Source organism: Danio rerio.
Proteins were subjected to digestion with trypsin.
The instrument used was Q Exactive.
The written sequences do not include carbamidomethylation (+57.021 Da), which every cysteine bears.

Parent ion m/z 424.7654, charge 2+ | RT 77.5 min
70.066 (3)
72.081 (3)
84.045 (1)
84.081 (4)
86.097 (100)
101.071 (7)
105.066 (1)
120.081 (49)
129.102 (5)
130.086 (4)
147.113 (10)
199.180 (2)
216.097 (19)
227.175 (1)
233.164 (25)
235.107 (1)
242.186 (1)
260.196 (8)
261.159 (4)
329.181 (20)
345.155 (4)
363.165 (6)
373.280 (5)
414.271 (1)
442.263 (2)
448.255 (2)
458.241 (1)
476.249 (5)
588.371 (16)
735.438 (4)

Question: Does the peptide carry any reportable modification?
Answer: Negative.

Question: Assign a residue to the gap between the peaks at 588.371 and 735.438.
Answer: The difference is 147.067, which corresponds to phenylalanine (F), residue mass 147.068.

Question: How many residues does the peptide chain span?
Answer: Residues: 7.

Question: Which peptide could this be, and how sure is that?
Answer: LFSQLIK
Probability correct: 0.98

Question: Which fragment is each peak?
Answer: 84.045 Imm-Q-17, 84.081 Imm-K-17, 86.097 Imm-L/I, 101.071 Imm-Q, 120.081 Imm-F, 129.102 y1-18, 130.086 y1-17, 147.113 y1, 199.180 int LI-28, 216.097 int SQ, 227.175 int LI, 233.164 a2, 235.107 int FS, 242.186 y2-18, 260.196 y2, 261.159 b2, 329.181 int SQL, 345.155 int FSQ-18, 363.165 int FSQ, 373.280 y3, 442.263 int SQLI, 448.255 a4, 458.241 b4-18, 476.249 b4, 588.371 y5, 735.438 y6